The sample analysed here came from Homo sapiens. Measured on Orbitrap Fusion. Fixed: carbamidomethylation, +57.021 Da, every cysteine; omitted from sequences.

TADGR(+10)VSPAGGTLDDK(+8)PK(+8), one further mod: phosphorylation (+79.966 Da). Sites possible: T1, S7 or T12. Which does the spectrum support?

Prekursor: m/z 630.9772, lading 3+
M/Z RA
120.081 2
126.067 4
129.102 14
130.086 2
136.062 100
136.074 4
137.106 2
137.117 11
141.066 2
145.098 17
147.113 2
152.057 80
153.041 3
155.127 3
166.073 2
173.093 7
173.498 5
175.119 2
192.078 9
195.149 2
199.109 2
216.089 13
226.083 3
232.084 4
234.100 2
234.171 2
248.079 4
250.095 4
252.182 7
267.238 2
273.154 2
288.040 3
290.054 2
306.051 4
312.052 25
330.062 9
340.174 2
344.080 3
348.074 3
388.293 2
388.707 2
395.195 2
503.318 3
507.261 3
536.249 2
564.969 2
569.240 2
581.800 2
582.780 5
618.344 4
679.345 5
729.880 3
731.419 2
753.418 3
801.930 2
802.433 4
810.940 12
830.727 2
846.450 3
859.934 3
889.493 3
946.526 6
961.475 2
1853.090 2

The fragment evidence, y(8) at 889.493 and y(9) at 946.526, agrees with S7 but not with T12. Compatible with b(2) at 173.093, y(15)++ at 802.433 and y(16)++ at 859.934: S7. Not compatible: T1. S7 is the modified position, so the peptide reads TADGR(+10)VS(ph)PAGGTLDDK(+8)PK(+8).

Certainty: confident
Peak annotations:
137.117  y(1)-H2O
145.098  a(2)
155.127  y(1)
173.093  b(2)
234.171  y(2)-H2O
252.182  y(2)
340.174  b(7)-H3PO4++
388.293  y(3)
388.707  b(8)-H3PO4++
503.318  y(4)
618.344  y(5)
679.345  b(7)-H3PO4
731.419  y(6)
753.418  y(15)-H3PO4++
802.433  y(15)++
810.940  y(16)-H3PO4++
846.450  y(17)-H3PO4++
859.934  y(16)++
889.493  y(8)
946.526  y(9)
961.475  b(11)-H3PO4